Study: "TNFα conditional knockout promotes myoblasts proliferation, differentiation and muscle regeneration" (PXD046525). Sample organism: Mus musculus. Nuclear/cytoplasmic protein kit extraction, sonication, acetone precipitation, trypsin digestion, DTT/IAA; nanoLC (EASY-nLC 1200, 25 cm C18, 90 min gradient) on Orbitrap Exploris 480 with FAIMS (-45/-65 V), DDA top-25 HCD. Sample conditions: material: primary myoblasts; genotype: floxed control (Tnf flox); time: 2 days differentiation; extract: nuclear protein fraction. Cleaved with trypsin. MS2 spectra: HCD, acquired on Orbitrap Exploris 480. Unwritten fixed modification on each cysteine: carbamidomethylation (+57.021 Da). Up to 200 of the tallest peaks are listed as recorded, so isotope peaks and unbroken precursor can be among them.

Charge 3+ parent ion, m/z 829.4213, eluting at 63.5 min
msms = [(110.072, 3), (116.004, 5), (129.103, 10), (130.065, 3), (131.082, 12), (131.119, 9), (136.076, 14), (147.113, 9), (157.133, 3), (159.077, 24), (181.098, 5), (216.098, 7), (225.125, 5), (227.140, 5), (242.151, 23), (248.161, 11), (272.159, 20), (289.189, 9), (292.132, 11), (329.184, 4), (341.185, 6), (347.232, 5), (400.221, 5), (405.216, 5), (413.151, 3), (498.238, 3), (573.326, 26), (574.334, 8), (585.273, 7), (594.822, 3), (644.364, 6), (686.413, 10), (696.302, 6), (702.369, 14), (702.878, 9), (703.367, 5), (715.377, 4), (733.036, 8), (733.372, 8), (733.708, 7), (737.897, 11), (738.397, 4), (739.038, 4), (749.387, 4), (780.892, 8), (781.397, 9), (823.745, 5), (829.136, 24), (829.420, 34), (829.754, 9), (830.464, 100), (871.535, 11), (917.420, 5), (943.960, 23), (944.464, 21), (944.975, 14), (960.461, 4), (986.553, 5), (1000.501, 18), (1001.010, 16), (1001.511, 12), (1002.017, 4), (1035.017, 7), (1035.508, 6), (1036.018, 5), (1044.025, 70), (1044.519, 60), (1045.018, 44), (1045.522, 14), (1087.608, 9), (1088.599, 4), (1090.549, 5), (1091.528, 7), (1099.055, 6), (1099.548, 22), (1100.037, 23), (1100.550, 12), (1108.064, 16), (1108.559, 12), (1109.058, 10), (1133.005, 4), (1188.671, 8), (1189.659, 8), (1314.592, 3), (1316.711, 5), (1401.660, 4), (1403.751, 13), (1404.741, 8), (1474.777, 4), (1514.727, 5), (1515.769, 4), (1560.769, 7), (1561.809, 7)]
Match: SALQSIN(-nh3)EWASQTTDGKLPEVTK
Chance of being right: 0.70
Other possibilities: none
Precursor neutral mass: 2485.242 Da
Interpreted peaks: y19²⁺ 1044.025; y19²⁺ M+1 1044.519; y19²⁺ M+2 1045.018; precursor³⁺ 829.420; y5 573.326; b2 159.077; internal LQ 242.151; y17²⁺ 943.960; y20-NH3²⁺ 1099.548; y17²⁺ M+1 944.464; b3 272.159; y18²⁺ 1000.501; y18²⁺ M+1 1001.010; y20²⁺ 1108.064; y19²⁺ M+3 1045.522; y13²⁺ 702.369; y13 1403.751; y18²⁺ M+2 1001.511; y20²⁺ M+1 1108.559; a2 131.082; y8 871.535; y2 248.161; y14²⁺ 737.897; y20²⁺ M+2 1109.058; y6 686.413; y1-H2O 129.103; precursor³⁺ M+1 829.754; y13²⁺ M+1 702.878; y10 1087.608; y1 147.113; y11 1188.671; y5 M+1 574.334; internal QS 216.098; y19-H2O²⁺ 1035.017; y20-H2O²⁺ 1099.055; b4 400.221; y9 986.553; y12 1316.711; y3 347.232; precursor-NH3³⁺ 823.745; y14 1474.777; y18²⁺ M+3 1002.017; internal LQS 329.184; y14²⁺ M+1 738.397; y20³⁺ 739.038; y11²⁺ 594.822